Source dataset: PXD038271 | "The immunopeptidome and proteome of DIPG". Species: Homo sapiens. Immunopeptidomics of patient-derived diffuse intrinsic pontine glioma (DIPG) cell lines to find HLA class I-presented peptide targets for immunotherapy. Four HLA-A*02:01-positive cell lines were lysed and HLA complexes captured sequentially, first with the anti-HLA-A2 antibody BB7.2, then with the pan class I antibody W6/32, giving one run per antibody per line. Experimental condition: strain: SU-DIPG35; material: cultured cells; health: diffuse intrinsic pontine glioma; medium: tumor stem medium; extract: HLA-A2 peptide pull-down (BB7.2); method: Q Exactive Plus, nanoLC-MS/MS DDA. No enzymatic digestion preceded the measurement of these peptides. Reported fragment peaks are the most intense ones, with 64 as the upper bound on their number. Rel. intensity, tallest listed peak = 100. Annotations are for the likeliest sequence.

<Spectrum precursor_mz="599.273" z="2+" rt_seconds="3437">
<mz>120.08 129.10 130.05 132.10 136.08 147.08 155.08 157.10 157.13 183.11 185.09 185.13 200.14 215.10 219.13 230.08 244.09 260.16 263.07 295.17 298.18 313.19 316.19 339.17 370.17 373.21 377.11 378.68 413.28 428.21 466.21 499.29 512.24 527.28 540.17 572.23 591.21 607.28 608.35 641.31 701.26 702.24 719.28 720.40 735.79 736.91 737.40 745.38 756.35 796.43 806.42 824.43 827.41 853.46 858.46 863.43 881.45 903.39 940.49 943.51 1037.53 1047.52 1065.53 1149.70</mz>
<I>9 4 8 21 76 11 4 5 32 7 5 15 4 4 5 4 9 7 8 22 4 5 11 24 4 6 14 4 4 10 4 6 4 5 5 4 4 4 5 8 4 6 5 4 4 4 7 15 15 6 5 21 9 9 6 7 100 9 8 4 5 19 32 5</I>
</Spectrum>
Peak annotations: 132.10: y1 | 295.17: y2 | 185.13: b2 | 313.19: b3 | 428.21: b4 | 527.28: b5 | 756.35: b7 | 903.39: b8 | 607.28: y5-CH4SO | 157.13: a2 | 499.29: a5 | 377.11: internal NDM[Oxidation] | 136.08: imm. Y
Candidates:
1) ALQDVNDM[Oxidation]YL, firm, 99%
Formula: C51H80N12O19S
Calculated monoisotopic mass: 1196.5383 Da
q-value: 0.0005
Source protein: Protein MTSS 2 (MTSS2, Q765P7)
Neutral mass: 1196.531 Da